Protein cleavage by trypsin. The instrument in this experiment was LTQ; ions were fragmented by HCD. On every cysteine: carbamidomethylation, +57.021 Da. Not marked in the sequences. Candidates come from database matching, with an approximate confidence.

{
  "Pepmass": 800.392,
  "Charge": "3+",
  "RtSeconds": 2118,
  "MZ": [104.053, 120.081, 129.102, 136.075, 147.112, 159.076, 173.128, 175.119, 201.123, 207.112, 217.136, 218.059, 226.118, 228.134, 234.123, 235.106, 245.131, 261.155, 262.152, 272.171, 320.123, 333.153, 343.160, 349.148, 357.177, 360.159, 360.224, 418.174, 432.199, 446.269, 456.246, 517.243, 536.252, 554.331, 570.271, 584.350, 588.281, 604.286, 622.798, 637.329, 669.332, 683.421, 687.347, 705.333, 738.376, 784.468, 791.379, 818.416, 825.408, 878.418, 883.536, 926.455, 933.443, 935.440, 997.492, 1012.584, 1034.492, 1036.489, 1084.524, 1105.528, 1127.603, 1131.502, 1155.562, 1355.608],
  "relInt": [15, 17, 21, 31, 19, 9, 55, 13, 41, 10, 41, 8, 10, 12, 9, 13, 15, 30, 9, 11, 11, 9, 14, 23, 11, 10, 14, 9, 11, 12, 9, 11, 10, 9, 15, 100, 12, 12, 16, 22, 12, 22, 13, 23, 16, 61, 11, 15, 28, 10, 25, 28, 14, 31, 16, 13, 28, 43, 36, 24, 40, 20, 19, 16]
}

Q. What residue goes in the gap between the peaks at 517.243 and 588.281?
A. It works out to 71.038, which fits alanine (A) (residue mass 71.037).

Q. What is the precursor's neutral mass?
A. Evaluating 3 × (m/z − 1.00728) gives 2398.154 Da.

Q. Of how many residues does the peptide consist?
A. A total of 25 residues.

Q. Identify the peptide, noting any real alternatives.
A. TVGCVAVDSAGNLASATSTGGYVNK [99%]

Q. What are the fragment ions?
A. y1-18 (129.102), Y immonium (136.075), y1 (147.112), a2 (173.128), b2 (201.123), y2 (261.155), y3 (360.224), b4 (418.174), b5 (517.243), b6-18 (570.271), b6 (588.281), y6 (637.329), b7-18 (669.332), b7 (687.347), y7 (738.376), y8 (825.408), y9 (926.455), y20-17^2+ (933.443), y10 (997.492), y11 (1084.524), b12 (1131.502), y12 (1155.562)

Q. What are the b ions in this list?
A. b2, b4, b5, b6, b7 and b12.

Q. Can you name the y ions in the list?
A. y1, y2, y3, y6, y7, y8, y9, y10, y11 and y12.

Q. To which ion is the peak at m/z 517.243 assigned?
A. What appears at m/z 517.243 is b5, namely the first 5 residues (TVGCV), charge 1+.